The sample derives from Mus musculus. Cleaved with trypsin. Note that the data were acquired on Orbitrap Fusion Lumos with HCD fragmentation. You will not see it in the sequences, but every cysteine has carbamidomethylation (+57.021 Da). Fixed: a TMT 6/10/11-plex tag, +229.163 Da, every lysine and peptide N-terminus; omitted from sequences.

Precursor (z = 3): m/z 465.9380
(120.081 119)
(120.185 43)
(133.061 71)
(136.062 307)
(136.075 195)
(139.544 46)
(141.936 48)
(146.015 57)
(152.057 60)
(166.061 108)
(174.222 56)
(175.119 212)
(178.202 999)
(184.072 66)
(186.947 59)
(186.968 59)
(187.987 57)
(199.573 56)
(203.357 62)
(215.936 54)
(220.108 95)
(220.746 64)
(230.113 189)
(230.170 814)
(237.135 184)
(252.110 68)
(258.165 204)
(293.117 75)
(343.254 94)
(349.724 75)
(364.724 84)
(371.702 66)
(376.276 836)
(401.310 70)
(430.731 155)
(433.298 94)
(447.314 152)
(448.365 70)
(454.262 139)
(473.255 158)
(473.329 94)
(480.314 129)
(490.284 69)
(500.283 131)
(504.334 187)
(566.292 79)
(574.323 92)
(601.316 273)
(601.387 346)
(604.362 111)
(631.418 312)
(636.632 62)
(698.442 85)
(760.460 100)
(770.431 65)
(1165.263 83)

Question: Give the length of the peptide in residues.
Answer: It contains 10 residues.

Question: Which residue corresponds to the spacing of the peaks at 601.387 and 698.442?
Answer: The distance between the peaks is 97.055, which fits the residue mass of proline (P), 97.053.

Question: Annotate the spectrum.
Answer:
- 376.276: y1+ +K
- 447.314: y2+ +A
- 504.334: y3+ +G
- 601.387: y4+ +P
- 698.442: y5+ +P
- 349.724: y5++
- 473.255: b3+ +GGE
- 601.316: b4+ +Q
- 230.170: cleaved tag

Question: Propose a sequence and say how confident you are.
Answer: GGEQPPPGAK (firm)

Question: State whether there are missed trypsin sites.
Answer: Zero.